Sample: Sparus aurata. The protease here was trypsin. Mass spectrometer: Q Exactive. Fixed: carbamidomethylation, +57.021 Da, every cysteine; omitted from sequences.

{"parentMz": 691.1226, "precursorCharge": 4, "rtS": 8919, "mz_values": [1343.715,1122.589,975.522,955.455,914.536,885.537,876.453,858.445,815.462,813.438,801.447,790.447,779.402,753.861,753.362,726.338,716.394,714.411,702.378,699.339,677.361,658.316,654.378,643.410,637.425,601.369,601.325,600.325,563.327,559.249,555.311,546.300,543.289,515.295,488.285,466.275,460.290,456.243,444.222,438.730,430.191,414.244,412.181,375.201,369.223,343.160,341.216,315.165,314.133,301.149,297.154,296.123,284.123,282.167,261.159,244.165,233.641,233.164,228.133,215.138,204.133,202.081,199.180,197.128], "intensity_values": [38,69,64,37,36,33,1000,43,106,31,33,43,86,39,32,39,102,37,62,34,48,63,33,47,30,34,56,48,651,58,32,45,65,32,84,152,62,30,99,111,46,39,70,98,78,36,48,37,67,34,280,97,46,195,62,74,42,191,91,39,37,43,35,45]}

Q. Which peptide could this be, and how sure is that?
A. FIGGIIDVVSNIDPAQFVPSEPPPPR (0.99)

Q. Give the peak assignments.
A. 197.13 VP internal; 202.08 SN internal; 228.13 NI internal; 233.16 a2; 233.64 y4(2+); 261.16 b2; 282.17 y5(2+); 284.12 DPA internal; 296.12 PSE-18 internal; 297.15 PAQ internal; 301.15 VSN internal; 314.13 PSE internal; 315.17 SNI internal; 341.22 IGGI internal; 343.16 NID internal; 369.22 y3; 375.20 b4; 412.18 DPAQ internal; 430.19 SNID internal; 438.73 y8(2+); 444.22 PAQF internal; 460.29 a5; 466.28 y4; 488.29 b5; 543.29 PAQFV internal; 546.30 y5-17; 563.33 y5; 601.37 b6; 716.39 b7; 779.40 y7; 815.46 b8; 858.45 y8-18; 876.45 y8; 914.54 b9; 975.52 y9; 1122.59 y10; 1343.72 b13

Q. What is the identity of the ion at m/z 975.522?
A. For m/z 975.522, the assignment is y9: the last 9 residues (VPSEPPPPR), charge 1+.